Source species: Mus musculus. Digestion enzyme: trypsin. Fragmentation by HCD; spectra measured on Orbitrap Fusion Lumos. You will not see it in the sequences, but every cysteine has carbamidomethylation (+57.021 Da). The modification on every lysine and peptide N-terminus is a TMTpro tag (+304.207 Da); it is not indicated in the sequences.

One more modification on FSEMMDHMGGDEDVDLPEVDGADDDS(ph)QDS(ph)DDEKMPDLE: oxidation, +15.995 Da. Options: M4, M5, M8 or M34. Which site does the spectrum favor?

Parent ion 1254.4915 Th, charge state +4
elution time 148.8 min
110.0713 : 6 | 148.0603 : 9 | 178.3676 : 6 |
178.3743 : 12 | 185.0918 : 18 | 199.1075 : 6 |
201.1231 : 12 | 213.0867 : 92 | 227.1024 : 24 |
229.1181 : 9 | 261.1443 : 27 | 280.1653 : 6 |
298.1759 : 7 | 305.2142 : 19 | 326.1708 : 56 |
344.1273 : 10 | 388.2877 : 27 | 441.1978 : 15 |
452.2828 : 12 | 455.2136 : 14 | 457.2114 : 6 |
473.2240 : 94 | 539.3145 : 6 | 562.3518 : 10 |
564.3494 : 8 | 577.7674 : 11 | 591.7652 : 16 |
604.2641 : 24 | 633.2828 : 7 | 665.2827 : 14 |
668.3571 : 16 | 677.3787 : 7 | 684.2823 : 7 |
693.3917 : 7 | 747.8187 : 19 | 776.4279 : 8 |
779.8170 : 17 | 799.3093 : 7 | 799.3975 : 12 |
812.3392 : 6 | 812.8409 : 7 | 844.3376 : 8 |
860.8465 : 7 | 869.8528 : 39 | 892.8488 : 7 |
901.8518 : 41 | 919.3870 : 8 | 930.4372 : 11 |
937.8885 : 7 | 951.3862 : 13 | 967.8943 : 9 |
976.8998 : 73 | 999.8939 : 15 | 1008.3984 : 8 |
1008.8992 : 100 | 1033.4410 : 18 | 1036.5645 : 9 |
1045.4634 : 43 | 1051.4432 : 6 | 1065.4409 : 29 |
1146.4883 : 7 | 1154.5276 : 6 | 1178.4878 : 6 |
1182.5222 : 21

For b7 2+ at 591.7652, b6 at 1045.4634 and b7 at 1182.5222, M8 gives a match and placement on M5 gives none. M8 fits b7 2+ at 591.7652, b6 at 1045.4634 and b7 at 1182.5222; the alternative, M4, fails to. What is seen for b13 2+ at 901.8518, b15 2+ at 1008.8992 and b16 2+ at 1065.4409 fits M8 and does not fit M34. M8 carries the modification: FSEMMDHM(ox)GGDEDVDLPEVDGADDDS(ph)QDS(ph)DDEKMPDLE.

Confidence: 99%
Peaks accounted for:
mz,ion
1008.8992,b15 2+
473.2240,y4
213.0867,int. PD
326.1708,int. DLP
1045.4634,b6
901.8518,b13 2+
1065.4409,b16 2+
261.1443,y2
604.2641,y5
227.1024,int. PE
1182.5222,b7
305.2142,tag ion
185.0918,int. PD-CO
779.8170,b11 2+
591.7652,b7 2+
668.3571,b3
441.1978,int. PEVD
999.8939,b15-H2O 2+
665.2827,b8 2+
455.2136,y4-H2O
951.3862,b14 2+
452.2828,b1
201.1231,int. DL-CO
799.3975,b4
930.4372,b5
344.1273,int. MPD
562.3518,int. EK
229.1181,int. DL
1036.5645,y6
148.0603,y1
776.4279,int. KMPD
564.3494,int. KM
844.3376,b12 2+
693.3917,int. EKM
677.3787,int. DEK
937.8885,y13-H3PO4 2+
892.8488,b13-H2O 2+
110.0713,imm(H)
457.2114,int. MPDL
1178.4878,b18 2+
199.1075,int. PE-CO
539.3145,b2
1154.5276,a7